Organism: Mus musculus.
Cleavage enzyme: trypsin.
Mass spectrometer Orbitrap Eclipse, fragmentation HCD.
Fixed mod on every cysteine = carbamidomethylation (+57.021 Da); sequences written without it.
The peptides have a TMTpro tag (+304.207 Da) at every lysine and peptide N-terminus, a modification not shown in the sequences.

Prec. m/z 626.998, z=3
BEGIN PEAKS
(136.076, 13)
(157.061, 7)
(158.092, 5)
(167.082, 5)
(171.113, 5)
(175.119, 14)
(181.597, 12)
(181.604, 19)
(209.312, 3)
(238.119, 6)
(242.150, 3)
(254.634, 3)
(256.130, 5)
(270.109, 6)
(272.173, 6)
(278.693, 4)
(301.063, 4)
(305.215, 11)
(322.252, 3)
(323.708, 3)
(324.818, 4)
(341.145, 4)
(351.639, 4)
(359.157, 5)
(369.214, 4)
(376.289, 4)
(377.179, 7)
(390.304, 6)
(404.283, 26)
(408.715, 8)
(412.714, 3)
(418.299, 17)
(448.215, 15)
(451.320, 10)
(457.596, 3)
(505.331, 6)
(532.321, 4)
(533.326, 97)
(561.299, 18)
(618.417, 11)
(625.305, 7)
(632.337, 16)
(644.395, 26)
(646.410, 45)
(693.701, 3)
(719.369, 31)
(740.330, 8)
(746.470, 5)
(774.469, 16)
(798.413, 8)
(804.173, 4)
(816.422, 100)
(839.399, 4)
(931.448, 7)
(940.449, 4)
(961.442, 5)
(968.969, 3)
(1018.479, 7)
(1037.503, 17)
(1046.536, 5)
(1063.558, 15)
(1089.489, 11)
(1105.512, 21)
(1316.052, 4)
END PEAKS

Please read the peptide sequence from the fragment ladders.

The precursor appears at m/z 626.998 with charge 3+; its neutral mass is 1877.972 Da.

Reading the y ions from the C-terminus, with water plus a proton (19.018) as the start:
y1 175.119: +156.101 = R
y3 377.179: +202.060 = maybe A + M, or D + S; order not shown
y4 448.215: +71.036 = A
y5 561.299: +113.084 = L/I
y6 632.337: +71.038 = A
y7 719.369: +87.032 = S
y8 816.422: +97.053 = P
y9 931.448: +115.026 = D
y10 1018.479: +87.031 = S
y11 1105.512: +87.033 = S
From: last y ion; to: whole peptide (MH+); difference: 773.47 = a gap, left open

b ions: N-terminus first, starting mass one proton (1.007):
b1 404.283: +403.276 = V with the terminal +304.21
b2 533.326: +129.043 = E
b3 646.410: +113.084 = L/I
b4 774.469: +128.059 = Q
b? 1063.558: +289.089 = maybe C(+57.02) + E; order not shown

Reading, N- to C-terminus: VELQSSDPSALA<gap 202.060>R (unresolved stretches are given as masses). L stands for leucine or isoleucine, which have the same mass.

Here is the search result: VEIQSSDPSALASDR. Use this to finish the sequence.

202.060 Da is SD, whose residues add up to 202.059.
Its calculated mass is 1877.966 Da, and the precursor gives 1877.972.

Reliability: confident, 99%
What each peak is: 158.092 (y(1)-NH3), 175.119 (y(1)), 238.119 (int(PSA-H2O)), 242.150 (int(IQ)), 256.130 (int(PSA)), 305.215 (cleaved tag), 369.214 (int(PSAL)), 376.289 (a(1)), 377.179 (y(3)), 404.283 (b(1)), 408.715 (y(8)²⁺), 448.215 (y(4)), 505.331 (a(2)), 533.326 (b(2)), 561.299 (y(5)), 618.417 (a(3)), 632.337 (y(6)), 646.410 (b(3)), 719.369 (y(7)), 746.470 (a(4)), 774.469 (b(4)), 798.413 (y(8)-H2O), 816.422 (y(8)), 931.448 (y(9)), 1018.479 (y(10)), 1046.536 (b(7)-NH3), 1063.558 (b(7)), 1105.512 (y(11))